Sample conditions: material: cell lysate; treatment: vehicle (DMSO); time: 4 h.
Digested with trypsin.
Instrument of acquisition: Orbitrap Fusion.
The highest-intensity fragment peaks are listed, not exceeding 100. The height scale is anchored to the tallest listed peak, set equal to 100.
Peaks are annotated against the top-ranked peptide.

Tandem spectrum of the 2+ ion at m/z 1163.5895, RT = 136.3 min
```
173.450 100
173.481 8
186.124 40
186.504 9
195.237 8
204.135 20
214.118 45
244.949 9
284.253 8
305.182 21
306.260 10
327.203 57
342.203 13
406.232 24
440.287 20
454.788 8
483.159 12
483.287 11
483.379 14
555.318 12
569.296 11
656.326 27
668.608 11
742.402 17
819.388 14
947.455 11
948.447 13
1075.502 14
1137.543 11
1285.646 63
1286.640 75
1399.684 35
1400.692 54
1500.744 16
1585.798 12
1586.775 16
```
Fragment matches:
mz,ion
204.135,y2 +GK
305.182,y3 +T
406.232,y4 +T
569.296,y5 +Y
656.326,y6 +S
819.388,y7 +Y
947.455,y8 +Q
1075.502,y9 +Q
1285.646,y11 +PI
1399.684,y12 +N
1585.798,y14 +SV
214.118,b2 +NV
327.203,b3 +L
440.287,b4 +L
555.318,b5 +D
186.124,a2
342.203,internal-LLD
1286.640,y11 iso1
1400.692,y12 iso1
Proposed sequence: NVLLDWSVNPIQQYSYTTGK
ID confidence: confident
Close rivals: -
Modifications: none
Mass error: +0.1 ppm
Cleavages seen: 15 of 19
Order not shown by the fragments: N1-V2, S7-V8, P10-I11, G19-K20